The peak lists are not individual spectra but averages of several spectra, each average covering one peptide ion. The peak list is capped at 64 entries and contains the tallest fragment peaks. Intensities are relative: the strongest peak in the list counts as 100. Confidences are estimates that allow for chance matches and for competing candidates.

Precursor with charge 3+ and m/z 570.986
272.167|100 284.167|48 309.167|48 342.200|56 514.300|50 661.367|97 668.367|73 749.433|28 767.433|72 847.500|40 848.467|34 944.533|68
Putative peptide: ILDPAASVPSVFIEPR
Probability: 90%
Molecular formula: C79H127N19O23; Monoisotopic mass: 1709.9352 Da; Share of listed intensity explained: 82%; Backbone bonds with an ion: 7 of 15
Fragment assignments: y2 at 272.167, b3 at 342.200, y4 at 514.300, y5 at 661.367, b7 at 668.367, b8-H2O at 749.433, b8 at 767.433, y7 at 847.500, y8 at 944.533

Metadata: Species sampled: Rattus norvegicus. Ions fragmented via CID.